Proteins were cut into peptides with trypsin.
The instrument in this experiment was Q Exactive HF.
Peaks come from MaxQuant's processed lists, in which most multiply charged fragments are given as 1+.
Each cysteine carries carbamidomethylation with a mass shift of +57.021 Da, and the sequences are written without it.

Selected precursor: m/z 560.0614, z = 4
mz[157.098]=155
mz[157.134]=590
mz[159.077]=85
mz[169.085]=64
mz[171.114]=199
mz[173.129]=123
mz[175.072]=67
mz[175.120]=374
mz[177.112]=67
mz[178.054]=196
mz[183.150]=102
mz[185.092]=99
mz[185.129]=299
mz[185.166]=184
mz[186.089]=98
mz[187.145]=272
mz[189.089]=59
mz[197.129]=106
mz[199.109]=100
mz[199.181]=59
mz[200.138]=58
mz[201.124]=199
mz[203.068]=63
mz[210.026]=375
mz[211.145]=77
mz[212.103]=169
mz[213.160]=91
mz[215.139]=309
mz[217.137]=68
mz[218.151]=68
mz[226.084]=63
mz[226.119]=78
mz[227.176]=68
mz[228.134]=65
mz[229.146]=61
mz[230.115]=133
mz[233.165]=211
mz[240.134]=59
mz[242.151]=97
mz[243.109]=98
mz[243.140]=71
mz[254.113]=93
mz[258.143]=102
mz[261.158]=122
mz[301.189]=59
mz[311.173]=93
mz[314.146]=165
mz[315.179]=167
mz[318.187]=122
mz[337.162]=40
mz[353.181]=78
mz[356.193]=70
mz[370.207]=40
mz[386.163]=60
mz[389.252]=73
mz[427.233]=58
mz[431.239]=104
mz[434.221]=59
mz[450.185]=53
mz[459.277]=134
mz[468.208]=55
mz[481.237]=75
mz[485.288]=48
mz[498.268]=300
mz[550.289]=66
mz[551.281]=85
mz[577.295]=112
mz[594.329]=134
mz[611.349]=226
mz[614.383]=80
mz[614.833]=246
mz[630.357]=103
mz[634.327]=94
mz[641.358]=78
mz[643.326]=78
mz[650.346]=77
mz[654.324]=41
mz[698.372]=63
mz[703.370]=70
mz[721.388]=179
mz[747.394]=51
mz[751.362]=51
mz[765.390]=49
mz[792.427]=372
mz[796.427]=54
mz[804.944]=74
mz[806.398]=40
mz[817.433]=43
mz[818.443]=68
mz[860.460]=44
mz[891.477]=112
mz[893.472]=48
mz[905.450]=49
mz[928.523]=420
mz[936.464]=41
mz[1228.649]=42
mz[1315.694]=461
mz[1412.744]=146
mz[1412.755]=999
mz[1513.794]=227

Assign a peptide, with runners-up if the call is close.
ALANQLLTPSSNVSTHTLNKK [99%]

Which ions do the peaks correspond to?
y3+	389.252
y8+	928.523
y11+	1228.649
y11++	614.833
y12+	1315.694
y13+	1412.744
y14+	1513.794
b2+	185.129
b4+	370.207
b5+	498.268
b6+	611.349
y13-NH3++	698.372
y15-H2O++	804.944
b4-NH3+	353.181
b5-NH3+	481.237
b6-NH3+	594.329
a2+	157.134
int(ANQ)	314.146
int(NQL)	356.193

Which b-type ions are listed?
b2, b4, b5 and b6.

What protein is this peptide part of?
DNA-directed RNA polymerase I subunit RPA190 (RPA190, P10964, Saccharomyces cerevisiae), residues 556 to 576.

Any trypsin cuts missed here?
1, after K20.

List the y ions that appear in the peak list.
y3, y8, y11, y12, y13 and y14.